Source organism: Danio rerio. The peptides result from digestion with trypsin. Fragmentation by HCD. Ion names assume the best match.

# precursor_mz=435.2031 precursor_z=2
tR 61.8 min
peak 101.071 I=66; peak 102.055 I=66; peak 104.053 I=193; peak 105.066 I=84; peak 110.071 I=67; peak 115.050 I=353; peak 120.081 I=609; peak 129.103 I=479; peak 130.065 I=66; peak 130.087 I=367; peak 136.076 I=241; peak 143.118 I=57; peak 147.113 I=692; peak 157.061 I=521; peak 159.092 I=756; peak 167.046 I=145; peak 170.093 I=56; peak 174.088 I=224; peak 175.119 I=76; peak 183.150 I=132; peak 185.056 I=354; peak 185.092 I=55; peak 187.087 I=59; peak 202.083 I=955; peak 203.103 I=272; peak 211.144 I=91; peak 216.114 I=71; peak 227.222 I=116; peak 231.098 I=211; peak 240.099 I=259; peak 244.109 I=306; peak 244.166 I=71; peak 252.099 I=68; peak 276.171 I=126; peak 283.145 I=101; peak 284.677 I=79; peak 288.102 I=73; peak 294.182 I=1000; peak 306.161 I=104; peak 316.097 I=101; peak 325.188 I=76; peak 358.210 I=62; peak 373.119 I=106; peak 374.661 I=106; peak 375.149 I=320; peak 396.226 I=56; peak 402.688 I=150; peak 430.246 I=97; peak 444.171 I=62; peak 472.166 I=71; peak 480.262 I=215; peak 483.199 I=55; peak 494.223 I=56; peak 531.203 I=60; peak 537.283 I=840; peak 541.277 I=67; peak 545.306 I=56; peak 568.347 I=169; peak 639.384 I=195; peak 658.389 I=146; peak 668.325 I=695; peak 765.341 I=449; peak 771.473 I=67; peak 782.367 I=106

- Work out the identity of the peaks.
  147.11 = y1 +K; 294.18 = y2 +F; 480.26 = y3 +W; 537.28 = y4 +G; 668.33 = y5 +M; 782.37 = y6 +N; 202.08 = b2 +SN; 129.10 = y1-H2O; 130.09 = y1-NH3; 276.17 = y2-H2O; 765.34 = y6-NH3; 185.06 = b2-NH3; 316.10 = b3-NH3; 373.12 = b4-NH3; 174.09 = a2; 216.11 = internal GW-CO; 244.11 = internal GW; 375.15 = internal MGW; 104.05 = imm. M; 120.08 = imm. F; 159.09 = imm. W

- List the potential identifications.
  SNMGWFK
Certainty: 99%

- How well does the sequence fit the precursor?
  The theoretical m/z is 435.2024, which gives an error of +1.7 ppm.